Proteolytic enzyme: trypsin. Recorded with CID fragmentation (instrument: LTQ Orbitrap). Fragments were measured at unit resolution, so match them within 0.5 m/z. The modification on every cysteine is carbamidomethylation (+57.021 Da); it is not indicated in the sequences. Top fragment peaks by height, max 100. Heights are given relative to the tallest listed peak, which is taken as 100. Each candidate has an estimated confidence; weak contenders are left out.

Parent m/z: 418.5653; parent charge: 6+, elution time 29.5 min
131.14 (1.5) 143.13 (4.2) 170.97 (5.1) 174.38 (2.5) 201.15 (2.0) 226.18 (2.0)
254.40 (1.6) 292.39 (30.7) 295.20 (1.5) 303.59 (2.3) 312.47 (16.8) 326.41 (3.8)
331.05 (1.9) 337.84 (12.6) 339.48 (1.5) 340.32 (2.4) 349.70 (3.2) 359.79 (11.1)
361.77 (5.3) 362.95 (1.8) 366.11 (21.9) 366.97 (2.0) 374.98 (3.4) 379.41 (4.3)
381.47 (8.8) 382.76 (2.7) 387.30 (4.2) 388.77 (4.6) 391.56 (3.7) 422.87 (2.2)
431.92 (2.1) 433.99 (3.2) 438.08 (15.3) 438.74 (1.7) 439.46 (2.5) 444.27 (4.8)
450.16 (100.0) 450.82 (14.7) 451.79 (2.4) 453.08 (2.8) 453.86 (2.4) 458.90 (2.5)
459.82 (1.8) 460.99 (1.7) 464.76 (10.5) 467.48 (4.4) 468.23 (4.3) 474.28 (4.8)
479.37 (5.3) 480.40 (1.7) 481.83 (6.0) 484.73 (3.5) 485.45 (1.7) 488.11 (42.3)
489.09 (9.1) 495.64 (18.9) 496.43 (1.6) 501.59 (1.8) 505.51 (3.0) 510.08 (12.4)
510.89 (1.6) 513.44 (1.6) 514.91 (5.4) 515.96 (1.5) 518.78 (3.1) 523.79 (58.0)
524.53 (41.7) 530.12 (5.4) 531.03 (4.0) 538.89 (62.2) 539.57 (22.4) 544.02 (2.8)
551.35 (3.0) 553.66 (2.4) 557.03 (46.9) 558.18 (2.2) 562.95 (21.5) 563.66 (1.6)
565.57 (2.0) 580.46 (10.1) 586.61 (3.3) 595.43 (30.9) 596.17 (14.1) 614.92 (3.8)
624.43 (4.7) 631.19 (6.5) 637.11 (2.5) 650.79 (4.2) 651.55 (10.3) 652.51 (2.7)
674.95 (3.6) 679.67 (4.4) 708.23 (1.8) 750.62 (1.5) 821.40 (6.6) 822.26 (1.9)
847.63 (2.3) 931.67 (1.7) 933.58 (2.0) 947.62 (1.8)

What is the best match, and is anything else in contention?
1. AVGHLDDLPGALSALSDLHAHKLR | firm

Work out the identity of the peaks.
624.43,y5
381.47,y6^2 +H
438.08,y7^2 +L
495.64,y8^2 +D
538.89,y9^2 +S
595.43,y10^2 +L
450.16,y12^3 +SA
562.95,y16^3
170.97,b2 +AV
821.40,b8
523.79,b11^2 +PGA
580.46,b12^2 +L
143.13,a2
488.11,b10^2 or y13^3
822.26,b8 13C

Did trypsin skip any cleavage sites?
The number of missed sites is 1: after K22.

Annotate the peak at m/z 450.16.
That peak, m/z 450.16, is y12^3: the last 12 residues (SALSDLHAHKLR), charge 3+.

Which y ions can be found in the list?
y5, y6, y7, y8, y9, y10, y12 and y16.